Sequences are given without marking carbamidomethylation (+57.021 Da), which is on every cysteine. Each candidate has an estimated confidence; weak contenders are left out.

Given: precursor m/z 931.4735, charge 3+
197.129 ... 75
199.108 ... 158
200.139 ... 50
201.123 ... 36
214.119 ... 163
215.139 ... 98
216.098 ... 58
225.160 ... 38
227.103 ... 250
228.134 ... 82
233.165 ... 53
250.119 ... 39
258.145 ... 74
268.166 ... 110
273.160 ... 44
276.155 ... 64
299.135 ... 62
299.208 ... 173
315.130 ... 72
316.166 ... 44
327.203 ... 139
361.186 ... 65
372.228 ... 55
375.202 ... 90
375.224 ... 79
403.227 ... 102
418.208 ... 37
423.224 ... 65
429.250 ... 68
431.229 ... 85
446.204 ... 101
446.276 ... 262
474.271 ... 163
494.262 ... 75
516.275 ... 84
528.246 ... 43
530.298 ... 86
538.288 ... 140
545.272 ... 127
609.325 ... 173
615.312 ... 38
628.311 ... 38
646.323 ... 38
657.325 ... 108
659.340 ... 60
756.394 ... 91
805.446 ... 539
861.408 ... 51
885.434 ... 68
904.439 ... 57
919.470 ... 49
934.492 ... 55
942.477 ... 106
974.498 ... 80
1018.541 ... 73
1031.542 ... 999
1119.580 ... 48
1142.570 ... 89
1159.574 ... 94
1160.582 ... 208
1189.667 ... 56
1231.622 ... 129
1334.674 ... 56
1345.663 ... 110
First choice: GVGLFPSNFVTTNLNAEPEPVAYVEK, probability 0.99
Mods: none; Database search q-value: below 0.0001; Protein's organism: Sparus aurata; Residues the ladder does not order: G1-G3, P6-F9, T12-N13, P20-V21, E25-K26
Ion assignments: 197.129 PV internal | 199.108 EP-CO internal | 200.139 NL-CO internal | 201.123 VT internal | 214.119 b3 | 216.098 TN internal | 227.103 EP internal | 228.134 NL internal | 258.145 y2-H2O | 268.166 PVA internal | 276.155 y2 | 299.135 PSN internal | 299.208 a4 | 315.130 NAE internal | 327.203 b4 | 361.186 NFV internal | 375.224 y3 | 403.227 y7 2+ | 423.224 PEPV internal | 431.229 PVAY internal | 446.204 FPSN internal | 446.276 a5 | 474.271 b5 | 494.262 PEPVA internal | 516.275 y9 2+ | 530.298 PVAYV internal | 538.288 y4 | 545.272 PSNFV internal | 609.325 y5 | 646.323 PSNFVT internal | 657.325 PEPVAY internal | 659.340 PVAYVE internal | 805.446 y7 | 919.470 b9 | 934.492 y8 | 1018.541 b10 | 1031.542 y9 | 1119.580 b11 | 1142.570 y10-H2O | 1160.582 y10 | 1231.622 y11 | 1334.674 b13 | 1345.663 y12

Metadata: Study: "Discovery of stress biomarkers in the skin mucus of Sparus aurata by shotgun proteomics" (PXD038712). Sample source (organism): Sparus aurata. Proteins were cut into peptides with trypsin. Spectra from Q Exactive.